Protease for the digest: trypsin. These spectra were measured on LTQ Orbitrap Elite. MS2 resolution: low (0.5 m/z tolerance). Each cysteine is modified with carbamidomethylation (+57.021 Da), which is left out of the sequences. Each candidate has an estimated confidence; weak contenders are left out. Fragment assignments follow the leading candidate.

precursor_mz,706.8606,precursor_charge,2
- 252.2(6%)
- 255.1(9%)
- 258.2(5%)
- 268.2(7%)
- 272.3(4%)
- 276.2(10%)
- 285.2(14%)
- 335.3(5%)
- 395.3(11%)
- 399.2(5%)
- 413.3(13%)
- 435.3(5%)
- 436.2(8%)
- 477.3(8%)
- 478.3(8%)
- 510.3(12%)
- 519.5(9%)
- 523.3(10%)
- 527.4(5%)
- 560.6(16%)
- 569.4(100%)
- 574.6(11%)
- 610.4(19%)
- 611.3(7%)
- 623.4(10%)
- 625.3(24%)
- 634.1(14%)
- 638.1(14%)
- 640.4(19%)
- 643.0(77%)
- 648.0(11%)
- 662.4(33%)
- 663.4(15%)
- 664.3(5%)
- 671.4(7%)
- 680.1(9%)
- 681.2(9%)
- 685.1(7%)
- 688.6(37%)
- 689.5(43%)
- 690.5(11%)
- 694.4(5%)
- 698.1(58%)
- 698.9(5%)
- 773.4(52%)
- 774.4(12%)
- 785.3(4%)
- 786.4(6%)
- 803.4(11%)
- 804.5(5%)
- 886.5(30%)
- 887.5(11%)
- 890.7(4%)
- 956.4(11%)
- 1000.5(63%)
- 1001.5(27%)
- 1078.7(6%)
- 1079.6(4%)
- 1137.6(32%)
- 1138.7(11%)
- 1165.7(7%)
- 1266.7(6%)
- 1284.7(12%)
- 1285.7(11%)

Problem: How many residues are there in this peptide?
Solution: It contains 12 residues.

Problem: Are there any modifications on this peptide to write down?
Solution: None to report.

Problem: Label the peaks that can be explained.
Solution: 335.3 [y3+]; 436.2 [y4+]; 523.3 [y5+]; 610.4 [y6+]; 773.4 [y7+]; 886.5 [y8+]; 1000.5 [y9+]; 1137.6 [y10+]; 569.4 [y10++]; 1284.7 [y11+]; 643.0 [y11++]; 276.2 [b2+]; 413.3 [b3+]; 527.4 [b4+]; 640.4 [b5+]; 803.4 [b6+]; 1078.7 [b9+]; 1165.7 [b10+]; 258.2 [b2-H2O+]; 395.3 [b3-H2O+]; 510.3 [b4-NH3+]; 623.4 [b5-NH3+]; 785.3 [b6-H2O+]; 786.4 [b6-NH3+]; 634.1 [b11++ or y11-H2O++]; 698.1 [precursor-H2O++]; 611.3 [y6+ isotope]; 774.4 [y7+ isotope]; 804.5 [b6+ isotope]; 887.5 [y8+ isotope]; 1001.5 [y9+ isotope]; 1079.6 [b9+ isotope]; 1138.7 [y10+ isotope]; 1285.7 [y11+ isotope]

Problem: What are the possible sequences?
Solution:
  KFHNLYSSTSTK - 0.99

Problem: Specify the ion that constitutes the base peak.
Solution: m/z 569.4: y10++, the last 10 residues (HNLYSSTSTK), charge 2+.

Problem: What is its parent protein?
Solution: Mitochondrial ribosomal protein S18 (Tb10.6k15.3900, Q38AS2), residues 295 to 306.

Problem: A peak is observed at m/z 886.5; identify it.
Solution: The ion y8+ gives the peak at m/z 886.5; it corresponds to the last 8 residues (LYSSTSTK), charge 1+.

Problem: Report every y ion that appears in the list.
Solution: y3, y4, y5, y6, y7, y8, y9, y10 and y11.